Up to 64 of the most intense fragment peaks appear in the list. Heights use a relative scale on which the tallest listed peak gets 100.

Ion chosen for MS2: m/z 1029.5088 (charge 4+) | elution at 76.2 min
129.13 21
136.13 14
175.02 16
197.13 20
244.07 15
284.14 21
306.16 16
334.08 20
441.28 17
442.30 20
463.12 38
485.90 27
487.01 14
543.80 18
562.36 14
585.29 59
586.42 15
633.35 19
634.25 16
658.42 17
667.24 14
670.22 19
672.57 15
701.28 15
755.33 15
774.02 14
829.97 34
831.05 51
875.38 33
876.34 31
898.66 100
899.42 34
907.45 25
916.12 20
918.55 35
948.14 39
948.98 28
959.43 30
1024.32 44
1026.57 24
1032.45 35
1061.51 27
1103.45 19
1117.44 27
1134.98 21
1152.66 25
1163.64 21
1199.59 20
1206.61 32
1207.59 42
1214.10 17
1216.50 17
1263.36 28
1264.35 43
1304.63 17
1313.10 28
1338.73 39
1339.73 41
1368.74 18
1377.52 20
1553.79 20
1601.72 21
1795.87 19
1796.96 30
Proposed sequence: NRGTGFNQNNLSGNENFSLGVVPVSSSPSGFEVHPVLEK, 90%
Modified residues: none | Molecular formula: C179H276N52O60 | Calculated monoisotopic mass: 4114.0144 Da | Error: -2.0 ppm | Observed mass: 4114.006 Da | Residues the ladder does not order: N1-R2, T4-F6, N7-Q8, S12-G20, P23-S27, P28-H34, P35-K39
Fragment annotation:
585.29 y5
1338.73 y12
1795.87 y17
898.66 y17++
948.14 y18++
1263.36 y36+++
136.13 b2++
633.35 b6
875.38 b8
1103.45 b10
1216.50 b11
1061.51 b20++
129.13 y1-H2O
1199.59 y23++ or b11-NH3
586.42 y5 isotope
1339.73 y12 isotope

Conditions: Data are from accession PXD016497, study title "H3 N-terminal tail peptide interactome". The sample was prepared from Xenopus laevis. Protease used: trypsin. The peptide ions were fragmented by HCD; the mass spectrometer was Orbitrap Fusion. MS2 resolution: low (0.5 m/z tolerance).